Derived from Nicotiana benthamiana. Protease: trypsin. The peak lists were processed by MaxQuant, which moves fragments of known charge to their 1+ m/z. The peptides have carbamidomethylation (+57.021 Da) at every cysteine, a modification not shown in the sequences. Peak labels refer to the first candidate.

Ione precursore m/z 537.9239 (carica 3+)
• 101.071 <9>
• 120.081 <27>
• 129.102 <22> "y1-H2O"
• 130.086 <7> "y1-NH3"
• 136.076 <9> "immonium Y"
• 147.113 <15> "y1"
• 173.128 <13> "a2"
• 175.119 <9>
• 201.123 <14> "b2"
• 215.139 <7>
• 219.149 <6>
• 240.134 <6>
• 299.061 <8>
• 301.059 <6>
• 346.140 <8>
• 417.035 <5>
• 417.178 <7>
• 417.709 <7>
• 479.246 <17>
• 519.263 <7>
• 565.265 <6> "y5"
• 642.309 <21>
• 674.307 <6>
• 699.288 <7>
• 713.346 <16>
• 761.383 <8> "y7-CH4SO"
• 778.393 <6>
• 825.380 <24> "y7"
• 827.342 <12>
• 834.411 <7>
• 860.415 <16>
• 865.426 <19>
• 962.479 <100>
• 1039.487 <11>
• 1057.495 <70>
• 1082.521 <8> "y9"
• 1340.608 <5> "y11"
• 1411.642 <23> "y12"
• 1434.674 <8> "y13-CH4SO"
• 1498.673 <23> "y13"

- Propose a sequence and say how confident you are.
  1. LSAEEKEPYEAM(+15.99)AK (confidence 99%)

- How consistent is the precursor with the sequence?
  Computed m/z 537.9239, giving +0.1 ppm error.

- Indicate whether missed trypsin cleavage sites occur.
  The enzyme failed to cut after K6, giving a count of 1.

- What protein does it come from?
  FACT complex subunit SSRP1 (LOC104247767, A0A1U7YDG5, Nicotiana sylvestris), residues 594 to 607 (shared; other genes: 1).

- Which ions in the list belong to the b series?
  b2.